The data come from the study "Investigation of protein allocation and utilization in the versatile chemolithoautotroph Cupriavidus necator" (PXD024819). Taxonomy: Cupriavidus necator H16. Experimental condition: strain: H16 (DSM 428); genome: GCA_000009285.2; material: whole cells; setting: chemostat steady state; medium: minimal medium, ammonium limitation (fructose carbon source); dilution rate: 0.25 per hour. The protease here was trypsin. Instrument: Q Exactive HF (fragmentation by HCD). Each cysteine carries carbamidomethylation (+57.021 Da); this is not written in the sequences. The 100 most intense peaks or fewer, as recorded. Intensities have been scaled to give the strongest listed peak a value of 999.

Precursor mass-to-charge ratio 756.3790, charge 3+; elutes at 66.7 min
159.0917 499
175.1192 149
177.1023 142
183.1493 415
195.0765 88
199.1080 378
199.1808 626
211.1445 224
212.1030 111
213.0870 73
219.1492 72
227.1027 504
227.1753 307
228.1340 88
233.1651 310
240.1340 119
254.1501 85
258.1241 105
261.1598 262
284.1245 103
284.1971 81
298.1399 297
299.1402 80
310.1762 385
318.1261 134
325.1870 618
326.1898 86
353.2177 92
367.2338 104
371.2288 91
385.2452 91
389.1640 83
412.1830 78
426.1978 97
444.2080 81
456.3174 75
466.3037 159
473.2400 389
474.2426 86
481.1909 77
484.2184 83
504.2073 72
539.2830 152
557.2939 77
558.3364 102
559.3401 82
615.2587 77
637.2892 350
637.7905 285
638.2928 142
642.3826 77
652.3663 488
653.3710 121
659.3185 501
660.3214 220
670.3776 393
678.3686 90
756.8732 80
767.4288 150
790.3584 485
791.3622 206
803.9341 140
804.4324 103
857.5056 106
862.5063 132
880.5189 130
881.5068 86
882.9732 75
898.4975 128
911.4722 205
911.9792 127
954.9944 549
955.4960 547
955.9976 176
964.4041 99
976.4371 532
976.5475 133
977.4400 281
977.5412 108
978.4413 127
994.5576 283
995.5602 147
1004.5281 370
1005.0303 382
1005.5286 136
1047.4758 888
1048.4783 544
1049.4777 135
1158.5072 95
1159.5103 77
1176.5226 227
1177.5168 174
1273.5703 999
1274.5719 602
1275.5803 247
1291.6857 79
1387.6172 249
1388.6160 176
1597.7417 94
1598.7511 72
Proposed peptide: LLGTVGEPINPEAWMWYYK
Confidence: confident
Modified residues: none; Molecular formula: C109H155N23O28S; Calculated mass: 2266.1133 Da; Intensity explained: 75%; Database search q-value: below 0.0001; Residues the ladder does not order: V5-E7, Y18-K19
Identified fragments: 159.0917: Imm-W, 183.1493: PI-CO internal, 199.1080: EP-CO internal, 199.1808: a2, 211.1445: PI internal, 212.1030: NP internal, 227.1027: EP internal, 227.1753: b2, 228.1340: IN internal, 258.1241: AW internal, 284.1245: GEP internal, 284.1971: b3, 298.1399: PEA internal, 299.1402: PEA internal M+1, 310.1762: y2, 318.1261: WM internal, 325.1870: PIN internal, 326.1898: PIN internal M+1, 367.2338: b4-H2O, 371.2288: LGTV internal, 385.2452: b4, 389.1640: AWM internal, 412.1830: NPEA internal, 466.3037: b5-H2O, 473.2400: y3, 474.2426: y3 M+1, 481.1909: MWY internal, 484.2184: PEAW internal, 504.2073: WMW internal, 615.2587: PEAWM internal, 637.2892: y9^2, 637.7905: y9^2 M+1, 638.2928: y9^2 M+2, 642.3826: a7, 652.3663: b7-H2O, 653.3710: b7-H2O M+1, 659.3185: y4, 660.3214: y4 M+1, 670.3776: b7, 767.4288: b8, 790.3584: y5, 791.3622: y5 M+1, 862.5063: b9-H2O, 880.5189: b9, 976.4371: y6, 976.5475: b10-H2O, 977.4400: y6 M+1, 978.4413: y6 M+2, 994.5576: b10, 995.5602: b10 M+1, 1047.4758: y7, 1048.4783: y7 M+1, 1049.4777: y7 M+2, 1158.5072: y8-H2O, 1159.5103: y8-H2O M+1, 1176.5226: y8, 1177.5168: y8 M+1, 1273.5703: y9, 1274.5719: y9 M+1, 1275.5803: y9 M+2, 1291.6857: b13, 1387.6172: y10, 1388.6160: y10 M+1, 1597.7417: y12, 1598.7511: y12 M+1